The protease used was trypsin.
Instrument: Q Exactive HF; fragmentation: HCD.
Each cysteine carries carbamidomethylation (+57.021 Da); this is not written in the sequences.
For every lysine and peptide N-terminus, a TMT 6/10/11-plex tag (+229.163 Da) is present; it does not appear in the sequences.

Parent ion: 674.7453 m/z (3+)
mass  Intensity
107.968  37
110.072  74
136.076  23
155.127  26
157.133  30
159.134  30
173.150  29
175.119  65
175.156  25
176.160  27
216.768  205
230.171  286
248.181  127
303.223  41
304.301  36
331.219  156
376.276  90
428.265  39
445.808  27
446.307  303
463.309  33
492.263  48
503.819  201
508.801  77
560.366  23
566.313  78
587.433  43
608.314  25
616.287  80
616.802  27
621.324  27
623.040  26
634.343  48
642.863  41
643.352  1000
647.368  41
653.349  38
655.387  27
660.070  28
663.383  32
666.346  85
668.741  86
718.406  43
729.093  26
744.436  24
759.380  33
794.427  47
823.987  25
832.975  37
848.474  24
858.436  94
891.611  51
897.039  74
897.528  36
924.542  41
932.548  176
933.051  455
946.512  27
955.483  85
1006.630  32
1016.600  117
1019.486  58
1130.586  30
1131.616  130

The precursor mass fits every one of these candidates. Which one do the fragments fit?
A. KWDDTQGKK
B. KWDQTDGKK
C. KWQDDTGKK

The peptide is KWQDDTGKK (C). The number of matched b and y ions is 4 for A, 8 for B and 12 for C.

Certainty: 0.98
Peaks accounted for: 376.276 = y1 +K, 891.611 = y4 +TGK, 446.307 = y4^2+, 1006.630 = y5 +D, 503.819 = y5^2+, 718.406 = y8^2+ +WQD, 587.433 = b1 +K, 1016.600 = b4 +WQD, 508.801 = b4^2+, 1131.616 = b5 +D, 566.313 = b5^2+, 823.987 = b8^2+ +TGK, 608.314 = b6-NH3^2+, 668.741 = p-H2O^3+, 230.171 = cleaved tag